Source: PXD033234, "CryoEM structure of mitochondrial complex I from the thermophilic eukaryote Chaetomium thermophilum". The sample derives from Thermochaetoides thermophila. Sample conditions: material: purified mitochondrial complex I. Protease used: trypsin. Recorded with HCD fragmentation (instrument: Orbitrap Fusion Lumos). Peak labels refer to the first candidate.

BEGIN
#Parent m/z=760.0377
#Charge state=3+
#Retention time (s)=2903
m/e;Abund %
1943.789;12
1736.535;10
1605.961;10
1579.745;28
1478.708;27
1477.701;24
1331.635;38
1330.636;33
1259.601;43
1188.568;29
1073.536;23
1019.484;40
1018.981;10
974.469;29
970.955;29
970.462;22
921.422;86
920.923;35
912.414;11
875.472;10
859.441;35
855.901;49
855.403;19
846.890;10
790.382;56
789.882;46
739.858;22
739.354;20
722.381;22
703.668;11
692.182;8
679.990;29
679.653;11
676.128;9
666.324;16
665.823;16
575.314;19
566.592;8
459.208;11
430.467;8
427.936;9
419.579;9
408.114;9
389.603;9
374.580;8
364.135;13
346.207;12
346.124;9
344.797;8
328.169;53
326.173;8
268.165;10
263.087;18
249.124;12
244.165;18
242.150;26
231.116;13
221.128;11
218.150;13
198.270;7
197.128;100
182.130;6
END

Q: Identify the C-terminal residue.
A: The residue is lysine (K).

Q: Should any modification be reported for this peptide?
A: No modifications to list.

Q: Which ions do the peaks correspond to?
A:
y14 2+ 13C 790.382
internal-PVM 328.169
y14 2+ 789.882
y11 1259.601
y12 13C 1331.635
y16 2+ 920.923
y7 859.441
y12 1330.636
y8 974.469
y10 1188.568
y13 13C 1478.708
b3 242.150
y13 1477.701
y9 1073.536
y13 2+ 13C 739.858
y17 2+ 970.462
y6 722.381
y13 2+ 739.354
y5 575.314
y15 2+ 855.403
y12 2+ 13C 666.324
y12 2+ 665.823
internal-MMT 364.135
y2 218.150
y3 346.207
y16-NH3 2+ 912.414
internal-PVMM 459.208
y18 3+ 679.653
y15-NH3 2+ 846.890
internal-APV 268.165
y18 2+ 1018.981
internal-MMT-H2O 346.124

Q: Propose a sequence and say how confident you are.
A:
1) VAAPVMMTFAADVDHFTQQAK 99%